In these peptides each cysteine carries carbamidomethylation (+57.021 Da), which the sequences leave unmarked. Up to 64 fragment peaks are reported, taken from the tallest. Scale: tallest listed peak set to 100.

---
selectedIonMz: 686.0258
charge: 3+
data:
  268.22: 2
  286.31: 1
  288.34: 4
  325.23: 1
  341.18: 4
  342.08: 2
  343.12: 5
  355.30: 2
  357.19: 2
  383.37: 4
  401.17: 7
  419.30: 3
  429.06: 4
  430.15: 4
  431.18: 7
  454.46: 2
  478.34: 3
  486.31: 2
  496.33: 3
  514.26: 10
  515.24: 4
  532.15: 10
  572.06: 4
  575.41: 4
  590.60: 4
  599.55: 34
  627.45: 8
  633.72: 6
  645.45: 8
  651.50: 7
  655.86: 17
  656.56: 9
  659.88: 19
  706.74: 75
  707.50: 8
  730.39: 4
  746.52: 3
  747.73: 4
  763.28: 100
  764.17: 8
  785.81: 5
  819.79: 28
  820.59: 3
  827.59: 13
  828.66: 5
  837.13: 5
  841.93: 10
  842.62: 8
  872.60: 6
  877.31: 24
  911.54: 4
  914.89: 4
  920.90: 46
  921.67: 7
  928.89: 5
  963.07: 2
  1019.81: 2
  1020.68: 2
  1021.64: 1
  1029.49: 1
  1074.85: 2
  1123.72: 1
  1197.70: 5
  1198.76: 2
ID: [Acetyl]-SSSDLITLPATTPPCPTKK
P(correct): 80%
Neutral mass: 2055.056 Da
Ions assigned: 730.39 (y6); 827.59 (y7 +P); 1197.70 (y11); 599.55 (y11²⁺); 655.86 (y12²⁺ +L); 706.74 (y13²⁺ +T); 763.28 (y14²⁺ +I); 819.79 (y15²⁺ +L); 877.31 (y16²⁺ +D); 920.90 (y17²⁺ +S); 419.30 (b4); 532.15 (b5 +L); 645.45 (b6 +I); 746.52 (b7 +T); 401.17 (b4-H2O); 627.45 (b6-H2O); 514.26 (b5-H2O or b10²⁺); 828.66 (y7 M+1); 1198.76 (y11 M+1)

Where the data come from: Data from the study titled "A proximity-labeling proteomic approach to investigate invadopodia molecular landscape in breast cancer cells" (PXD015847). The origin of the sample is Homo sapiens. Experimental condition: strain: MDA-MB-231; material: cells; extract: avidin pulldown of biotinylated proteins. Digest: trypsin. Note that the instrument was LTQ Orbitrap Velos. Fragments were measured at unit resolution, so match them within 0.5 m/z.